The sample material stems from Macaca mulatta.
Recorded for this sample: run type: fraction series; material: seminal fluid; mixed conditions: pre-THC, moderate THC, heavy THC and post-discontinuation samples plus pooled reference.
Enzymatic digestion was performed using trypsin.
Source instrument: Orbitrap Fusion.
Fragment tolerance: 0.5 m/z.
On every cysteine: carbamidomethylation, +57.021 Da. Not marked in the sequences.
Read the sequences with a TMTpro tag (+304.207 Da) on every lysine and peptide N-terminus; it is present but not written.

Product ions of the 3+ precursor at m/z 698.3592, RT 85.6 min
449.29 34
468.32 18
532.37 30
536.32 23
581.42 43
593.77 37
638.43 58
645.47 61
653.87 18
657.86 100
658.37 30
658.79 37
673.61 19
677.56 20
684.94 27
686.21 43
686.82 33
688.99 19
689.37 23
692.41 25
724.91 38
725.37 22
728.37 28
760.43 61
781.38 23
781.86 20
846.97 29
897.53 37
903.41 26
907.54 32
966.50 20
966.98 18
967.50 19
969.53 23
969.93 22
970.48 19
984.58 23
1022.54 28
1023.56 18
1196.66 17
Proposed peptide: YLGPGDDSSHDLMLLR (99%)
Modifications: only the fixed ones
Chemical formula: C85[13C]7H146N22[15N]2O29S
Precursor mass error: -1.2 ppm
Share of listed intensity explained: 59%
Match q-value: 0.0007
Order not fixed by the main ion series: P4-D6, L15-R16
Peak identities: 532.37 (y4), 645.47 (y5), 760.43 (y6), 897.53 (y7), 449.29 (y7^2+), 984.58 (y8), 536.32 (y9^2+), 593.77 (y10^2+), 728.37 (y13^2+), 468.32 (b1), 581.42 (b2), 638.43 (b3), 907.54 (b6), 1022.54 (b7), 1196.66 (b9), 724.91 (b11^2+), 781.38 (b12^2+), 846.97 (b13^2+), 903.41 (b14^2+), 658.37 (b10-H2O^2+), 692.41 (prec-H2O^3+), 1023.56 (b7 iso1)